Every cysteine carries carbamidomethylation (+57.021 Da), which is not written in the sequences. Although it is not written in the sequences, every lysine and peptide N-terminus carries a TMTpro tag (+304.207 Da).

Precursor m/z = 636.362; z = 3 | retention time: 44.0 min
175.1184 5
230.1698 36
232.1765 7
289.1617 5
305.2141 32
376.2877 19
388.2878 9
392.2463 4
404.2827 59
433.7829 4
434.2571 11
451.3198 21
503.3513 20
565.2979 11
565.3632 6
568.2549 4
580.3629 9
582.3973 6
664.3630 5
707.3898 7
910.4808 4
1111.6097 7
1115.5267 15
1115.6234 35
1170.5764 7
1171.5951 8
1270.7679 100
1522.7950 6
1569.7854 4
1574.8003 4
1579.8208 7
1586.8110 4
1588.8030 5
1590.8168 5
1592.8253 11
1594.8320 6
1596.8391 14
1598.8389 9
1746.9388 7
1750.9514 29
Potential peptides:
- KEMTNDEK: 90%
Formula: C63[13C]21H142N14[15N]6O26S; Matched intensity: 13%; Cleavages seen: 4 of 7; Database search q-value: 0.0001
Ion assignments: 451.32: y1, 580.36: y2, 910.48: y5, 433.78: b2²⁺, 664.36: b6²⁺, 305.21: intact tag

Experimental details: The specimen is from Mus musculus. Experimental condition: material: chondrocytes; extract: total protein (unenriched); fraction: 04. Digestion of the proteins employed trypsin. Instrument = Orbitrap Fusion Lumos.